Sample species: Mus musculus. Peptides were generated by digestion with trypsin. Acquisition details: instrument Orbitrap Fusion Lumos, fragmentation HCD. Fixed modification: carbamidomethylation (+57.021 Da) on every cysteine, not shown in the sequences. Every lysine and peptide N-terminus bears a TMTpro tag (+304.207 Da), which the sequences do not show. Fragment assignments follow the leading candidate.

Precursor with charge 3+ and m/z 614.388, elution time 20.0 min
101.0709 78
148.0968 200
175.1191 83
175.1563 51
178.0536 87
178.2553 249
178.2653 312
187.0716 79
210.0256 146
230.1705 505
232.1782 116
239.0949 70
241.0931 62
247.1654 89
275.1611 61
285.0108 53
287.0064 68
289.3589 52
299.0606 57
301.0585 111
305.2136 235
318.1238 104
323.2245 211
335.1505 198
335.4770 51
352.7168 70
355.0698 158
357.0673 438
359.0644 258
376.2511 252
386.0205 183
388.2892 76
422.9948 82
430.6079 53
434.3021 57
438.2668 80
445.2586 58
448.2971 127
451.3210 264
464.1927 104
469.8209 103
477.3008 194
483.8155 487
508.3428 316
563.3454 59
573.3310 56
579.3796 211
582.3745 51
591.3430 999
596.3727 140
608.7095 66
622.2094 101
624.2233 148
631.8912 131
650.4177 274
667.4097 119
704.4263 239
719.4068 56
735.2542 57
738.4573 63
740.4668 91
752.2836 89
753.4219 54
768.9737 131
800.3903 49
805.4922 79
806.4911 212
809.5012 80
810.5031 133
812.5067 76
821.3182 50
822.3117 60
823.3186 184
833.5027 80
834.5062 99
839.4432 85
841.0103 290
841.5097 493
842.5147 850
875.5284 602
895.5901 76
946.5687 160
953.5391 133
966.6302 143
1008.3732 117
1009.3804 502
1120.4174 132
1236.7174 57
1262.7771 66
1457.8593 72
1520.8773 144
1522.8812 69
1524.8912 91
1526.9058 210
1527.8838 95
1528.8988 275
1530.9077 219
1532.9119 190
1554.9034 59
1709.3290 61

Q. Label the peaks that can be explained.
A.
y1: 451.3210
y2: 508.3428
y3: 579.3796
y4: 650.4177
y6: 875.5284
y6^2+: 438.2668
y7: 946.5687
y9^2+: 740.4668
b3: 895.5901
b3^2+: 448.2971
b4: 966.6302
b4^2+: 483.8155
b6^2+: 596.3727
b7: 1262.7771
b7^2+: 631.8912
b8^2+: 667.4097
precursor-17^3+: 608.7095
imm(Q): 101.0709
cleaved tag: 305.2136

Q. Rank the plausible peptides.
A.
1. GTKAPQAAGK, probability 99%
Likely also present: ATNLQGEAQCECR, charge 3, m/z 614.29; its peaks: y1 175.1191, y2 335.1505, y3 464.1927, b2 477.3008, b3 591.3430, y4 624.2233, b4 704.4263, y5 752.2836, y6 823.3186, y8 1009.3804